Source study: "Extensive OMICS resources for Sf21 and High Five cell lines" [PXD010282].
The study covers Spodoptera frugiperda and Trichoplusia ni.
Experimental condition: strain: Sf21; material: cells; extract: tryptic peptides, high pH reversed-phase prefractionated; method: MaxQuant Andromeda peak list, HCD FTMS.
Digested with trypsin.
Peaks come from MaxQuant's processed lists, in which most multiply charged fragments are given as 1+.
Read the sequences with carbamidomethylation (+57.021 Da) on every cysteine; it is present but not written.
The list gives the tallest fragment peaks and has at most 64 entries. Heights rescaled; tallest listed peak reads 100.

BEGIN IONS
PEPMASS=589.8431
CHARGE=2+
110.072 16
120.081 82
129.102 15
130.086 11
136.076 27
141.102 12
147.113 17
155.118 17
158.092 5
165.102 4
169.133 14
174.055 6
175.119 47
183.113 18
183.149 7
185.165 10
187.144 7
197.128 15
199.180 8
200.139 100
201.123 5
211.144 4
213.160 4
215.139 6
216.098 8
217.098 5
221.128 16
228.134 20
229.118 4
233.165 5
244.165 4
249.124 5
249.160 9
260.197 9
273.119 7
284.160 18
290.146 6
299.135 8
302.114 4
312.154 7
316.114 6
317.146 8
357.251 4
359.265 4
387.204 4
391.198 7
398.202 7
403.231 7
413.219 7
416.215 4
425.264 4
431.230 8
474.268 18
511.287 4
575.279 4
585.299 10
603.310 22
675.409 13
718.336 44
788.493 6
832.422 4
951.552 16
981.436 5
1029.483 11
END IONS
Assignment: NIYITNTVLK
Reliability: very high
Modifications: none | Chemical formula: C54H91N13O16 | Calculated mass: 1177.6707 Da | Precursor error: +0.8 ppm | Explained intensity: 32% | Bonds covered: 6 of 9 | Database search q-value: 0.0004
Peak annotations:
129.102 y1-H2O+
130.086 y1-NH3+
136.076 Y immonium
147.113 y1+
200.139 a2+
228.134 b2+
260.197 y2+
299.135 int. TNT-H2O
317.146 int. TNT
359.265 y3+
391.198 b3+
416.215 int. TNTV
675.409 y6+
788.493 y7+
951.552 y8+